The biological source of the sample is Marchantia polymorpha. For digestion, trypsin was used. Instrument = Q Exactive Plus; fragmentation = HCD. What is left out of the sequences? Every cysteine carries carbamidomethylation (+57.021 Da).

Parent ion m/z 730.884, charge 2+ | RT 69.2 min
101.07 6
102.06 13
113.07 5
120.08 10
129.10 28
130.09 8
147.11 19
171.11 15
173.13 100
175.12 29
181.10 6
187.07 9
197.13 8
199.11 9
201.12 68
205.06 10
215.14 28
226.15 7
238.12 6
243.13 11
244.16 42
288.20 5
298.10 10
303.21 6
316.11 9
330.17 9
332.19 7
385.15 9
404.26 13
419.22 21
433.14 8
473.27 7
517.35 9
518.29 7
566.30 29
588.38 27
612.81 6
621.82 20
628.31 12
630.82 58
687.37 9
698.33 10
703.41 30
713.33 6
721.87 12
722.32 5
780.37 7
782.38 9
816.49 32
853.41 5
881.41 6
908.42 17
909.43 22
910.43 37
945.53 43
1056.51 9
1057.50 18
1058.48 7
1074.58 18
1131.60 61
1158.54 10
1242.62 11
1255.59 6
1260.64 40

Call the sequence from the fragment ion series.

Precursor: m/z 730.884; charge: 2+; neutral mass: 1459.753 Da.

From the C-terminus, the y series, with water plus one proton (19.018) as its origin:
y1 175.12: +156.10 = R
y2 303.21: +128.09 = K
y3 404.26: +101.05 = T
y4 517.35: +113.09 = L/I
y5 588.38: +71.03 = A
y6 703.41: +115.03 = D
y7 816.49: +113.08 = L/I
y8 945.53: +129.04 = E
y9 1074.58: +129.05 = E
y10 1131.60: +57.02 = G
y11 1260.64: +129.04 = E
MH+ - last y ion: 200.12 = a gap (could be L/I + S, or T + V, in either order)

The b series goes from the N-terminus, and its starting value is a proton (1.007):
b2 201.12: +200.11 = a gap (could be L/I + S, or T + V, in either order)
b3 330.17: +129.05 = E
b(n) 1057.50: +727.33 = residues left unassigned
b(n) 1158.54: +101.04 = T
Mass difference, last b ion to MH+ minus H2O: 284.21 = a gap (could be K + R, in either order)

Result: [200.11]EGEELDALTKR, incomplete where a mass is shown. Leu and Ile weigh the same, so both are written L.

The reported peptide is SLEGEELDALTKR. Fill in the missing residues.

200.11 = SL (calculated 200.116)
Peptide mass: 1459.752 Da (calculated).

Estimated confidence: 0.99
Ion assignments: imm E = 102.06, a2+ = 173.13, y1+ = 175.12, int(EG) = 187.07, int(LT-H2O) = 197.13, b2+ = 201.12, int(LT) = 215.14, int(LE) = 243.13, int(EGE-H2O) = 298.10, y2+ = 303.21, int(EGE) = 316.11, b3+ = 330.17, y3+ = 404.26, y8++ = 473.27, y4+ = 517.35, y10++ = 566.30, y5+ = 588.38, y11-H2O++ = 621.82, y11++ = 630.82, y12++ = 687.37, y6+ = 703.41, precursor-H2O++ = 721.87, y7+ = 816.49, y8+ = 945.53, b10+ = 1057.50, y9+ = 1074.58, y10+ = 1131.60, b11+ = 1158.54, y11-H2O+ = 1242.62, y11+ = 1260.64